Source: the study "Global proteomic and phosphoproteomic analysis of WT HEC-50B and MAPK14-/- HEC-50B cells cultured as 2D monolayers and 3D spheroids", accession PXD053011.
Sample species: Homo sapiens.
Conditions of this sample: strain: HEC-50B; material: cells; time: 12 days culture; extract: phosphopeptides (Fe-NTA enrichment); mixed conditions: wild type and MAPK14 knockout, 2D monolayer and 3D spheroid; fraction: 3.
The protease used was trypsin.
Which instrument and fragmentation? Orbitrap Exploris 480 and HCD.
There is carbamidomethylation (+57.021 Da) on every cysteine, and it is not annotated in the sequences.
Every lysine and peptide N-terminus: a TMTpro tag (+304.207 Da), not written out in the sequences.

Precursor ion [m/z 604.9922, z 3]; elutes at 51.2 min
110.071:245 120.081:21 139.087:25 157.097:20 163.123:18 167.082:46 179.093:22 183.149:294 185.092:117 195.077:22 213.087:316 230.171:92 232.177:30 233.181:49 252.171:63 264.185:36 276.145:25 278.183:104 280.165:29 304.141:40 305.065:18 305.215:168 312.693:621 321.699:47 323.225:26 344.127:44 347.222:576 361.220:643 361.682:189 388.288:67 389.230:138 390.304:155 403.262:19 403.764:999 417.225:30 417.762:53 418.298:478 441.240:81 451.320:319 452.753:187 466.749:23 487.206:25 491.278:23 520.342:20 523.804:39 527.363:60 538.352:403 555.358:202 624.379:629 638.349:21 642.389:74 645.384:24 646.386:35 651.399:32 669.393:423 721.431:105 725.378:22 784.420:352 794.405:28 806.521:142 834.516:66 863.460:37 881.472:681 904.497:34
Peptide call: IHS[Phospho]PIPDMSK
Estimated confidence: 99%
Mods: phosphorylation on S3 | Share of listed intensity explained: 66% | Bonds covered: 8 of 9 | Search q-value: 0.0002 | From protein: Zinc finger CCHC domain-containing protein 8 (ZCCHC8, Q6NZY4) | Taxon: Homo sapiens | Residues the ladder does not order: P4-I5
Assignments:
110.071 → imm H
185.092 → int PD-28
213.087 → int PD
278.183 → b2(2+)
305.065 → int HS[Phospho]
305.215 → tag ion
312.693 → b3-98(2+)
344.127 → int PDM
361.220 → b4-98(2+)
361.682 → b3(2+)
390.304 → a1
417.762 → b5-98(2+)
418.298 → b1
441.240 → y5(2+)
451.320 → y1
466.749 → b5(2+)
520.342 → y2-18
523.804 → b7-98(2+)
527.363 → a2
538.352 → y2
555.358 → b2
624.379 → b3-98
669.393 → y3
721.431 → b4-98
784.420 → y4
834.516 → b5-98
863.460 → y5-18
881.472 → y5